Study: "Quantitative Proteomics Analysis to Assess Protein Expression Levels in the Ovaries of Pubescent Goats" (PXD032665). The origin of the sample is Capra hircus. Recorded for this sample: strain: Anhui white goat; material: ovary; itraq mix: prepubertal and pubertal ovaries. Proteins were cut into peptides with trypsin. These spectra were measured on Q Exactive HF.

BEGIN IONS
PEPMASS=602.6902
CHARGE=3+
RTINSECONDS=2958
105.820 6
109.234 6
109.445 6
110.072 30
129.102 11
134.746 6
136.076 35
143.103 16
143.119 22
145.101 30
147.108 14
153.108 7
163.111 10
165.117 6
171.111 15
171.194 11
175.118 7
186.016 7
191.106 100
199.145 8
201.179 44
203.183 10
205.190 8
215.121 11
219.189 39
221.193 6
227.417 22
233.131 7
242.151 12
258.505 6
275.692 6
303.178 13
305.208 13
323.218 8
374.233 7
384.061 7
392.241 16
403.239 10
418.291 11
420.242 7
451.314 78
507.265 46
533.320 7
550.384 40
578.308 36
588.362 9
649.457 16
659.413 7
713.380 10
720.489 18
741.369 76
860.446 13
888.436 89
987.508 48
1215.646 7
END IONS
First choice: [+304.2054]-SN[+0.9840]AYFVVAVVK[+304.2054]
Probability correct: 0.99
Alternatives: -
Modified residues: an iTRAQ 8-plex tag on the N-terminus, deamidation on N2 and an iTRAQ 8-plex tag on K11; Molecular formula: C71[13C]14H136N18[15N]2O22; Precursor error: -3.4 ppm; Share of listed intensity explained: 50%; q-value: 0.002; Measured neutral mass: 1805.049 Da; Order taken from the database: none
Peak identities: 451.314 (y1) | 550.384 (y2) | 275.692 (y2++) | 649.457 (y3) | 720.489 (y4) | 392.241 (b1) | 507.265 (b2) | 578.308 (b3) | 741.369 (b4) | 888.436 (b5) | 987.508 (b6) | 860.446 (a5) | 143.119 (internal VA-CO) | 171.111 (internal VA) | 199.145 (internal VV) | 136.076 (Y immonium)